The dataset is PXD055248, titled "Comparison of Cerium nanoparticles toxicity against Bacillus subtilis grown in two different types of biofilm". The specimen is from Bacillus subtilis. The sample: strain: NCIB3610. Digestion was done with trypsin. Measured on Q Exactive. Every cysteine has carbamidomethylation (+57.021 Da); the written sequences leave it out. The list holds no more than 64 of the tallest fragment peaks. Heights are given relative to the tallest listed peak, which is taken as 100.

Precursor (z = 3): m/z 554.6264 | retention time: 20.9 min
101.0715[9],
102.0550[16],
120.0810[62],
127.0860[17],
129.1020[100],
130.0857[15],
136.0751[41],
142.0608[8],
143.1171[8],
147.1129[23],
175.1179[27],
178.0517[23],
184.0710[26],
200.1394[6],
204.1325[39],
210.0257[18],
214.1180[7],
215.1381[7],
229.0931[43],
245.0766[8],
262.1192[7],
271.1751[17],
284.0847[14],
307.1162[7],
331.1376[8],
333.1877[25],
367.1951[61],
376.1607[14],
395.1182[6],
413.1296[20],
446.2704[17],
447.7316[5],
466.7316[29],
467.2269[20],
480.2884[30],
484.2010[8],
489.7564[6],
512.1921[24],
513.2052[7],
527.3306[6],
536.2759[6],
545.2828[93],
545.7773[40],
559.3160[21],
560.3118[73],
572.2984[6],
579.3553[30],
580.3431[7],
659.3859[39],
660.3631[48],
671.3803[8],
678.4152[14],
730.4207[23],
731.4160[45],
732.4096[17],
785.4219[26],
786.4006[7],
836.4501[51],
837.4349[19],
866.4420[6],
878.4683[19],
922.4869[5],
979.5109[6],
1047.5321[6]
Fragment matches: y1 at 175.12, y3 at 333.19, y4 at 446.27, y5 at 560.31, y6 at 659.39, y7 at 730.42, y10++ at 545.78, b5 at 572.30, b6 at 671.38, b7 at 785.42, b8++ at 466.73, imm. E at 102.06
ID: KVNTEVNM(ox)AVNLGTR
Probability correct: 99%
PTMs: oxidation on M8
Elemental formula: C68H120N22O24S
Error: +0.4 ppm
Explained intensity: 23%
Backbone bonds with an ion: 9 of 14
Protein: Intracellular exo-alpha-(1->5)-L-arabinofuranosidase 1 (abfA, P94531)
Taxon: Bacillus subtilis
Measured neutral mass: 1660.857 Da
Order taken from the database: K1-E5, G13-T14
Likely also present: QGDEVVIYGK/2 at m/z 554.29, with y1 at 147.11, y2 at 204.13, y3 at 367.20, y6 at 678.42, y8 at 922.49, y9 at 979.51